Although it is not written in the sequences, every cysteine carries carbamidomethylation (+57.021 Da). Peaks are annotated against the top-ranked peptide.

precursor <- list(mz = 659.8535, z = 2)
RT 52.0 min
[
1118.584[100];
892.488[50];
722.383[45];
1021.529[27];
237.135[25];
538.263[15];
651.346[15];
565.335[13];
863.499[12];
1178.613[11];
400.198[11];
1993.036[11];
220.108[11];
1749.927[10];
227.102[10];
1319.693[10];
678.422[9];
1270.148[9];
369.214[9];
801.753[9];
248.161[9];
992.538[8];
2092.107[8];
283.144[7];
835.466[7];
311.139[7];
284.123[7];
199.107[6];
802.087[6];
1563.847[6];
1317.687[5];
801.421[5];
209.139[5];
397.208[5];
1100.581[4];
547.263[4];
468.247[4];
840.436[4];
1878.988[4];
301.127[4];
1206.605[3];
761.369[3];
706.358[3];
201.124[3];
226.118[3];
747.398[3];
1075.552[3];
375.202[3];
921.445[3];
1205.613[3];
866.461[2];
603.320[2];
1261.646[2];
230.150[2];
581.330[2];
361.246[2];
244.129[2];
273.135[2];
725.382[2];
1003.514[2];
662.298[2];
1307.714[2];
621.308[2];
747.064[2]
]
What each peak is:
y3 +AER: 375.202
y4 +Y: 538.263
y5 +I: 651.346
y6 +A: 722.383
y7 +I: 835.466
y8 +G: 892.488
y9 +E: 1021.529
y10 +P: 1118.584
y11 +S: 1205.613
b2 +LS: 201.124
y9-H2O: 1003.514
y10-H2O: 1100.581
int(PE-CO): 199.107
int(PE): 227.102
int(PEG): 284.123
int(PEGI): 397.208
int(PEGIA): 468.247
int(PEGIAI): 581.330
Proposed sequence: LSPEGIAIYAER
Conf.: high, 99%
Also possible: none in contention
Chemical formula: C59H95N15O19; Mass error: -0.3 ppm; Protein: Small ribosomal subunit protein uS3 (RPS3, A0A1D8PSV5); Neutral mass: 1317.692 Da; Order not fixed by the main ion series: A10-R12
Probable co-eluting peptide: VHYFVDKADEKKWEGQIGFITK (4+), giving b2 237.135, y2 248.161, y3 361.246, b3 400.198, b4 547.263, y5 565.335, y6 678.422, y8 863.499, y9 992.538, y10 1178.613, y13 1563.847, y15 1749.927, y17 1993.036, y18 2092.107

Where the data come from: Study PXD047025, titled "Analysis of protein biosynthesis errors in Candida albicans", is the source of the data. The material is from Candida albicans. Recorded for this sample: strain: T0; genotype: wild type; material: cells; medium: YPD; time: exponential phase (OD 1.0-1.5). Proteolysis was carried out with trypsin. The spectra were recorded on Q Exactive.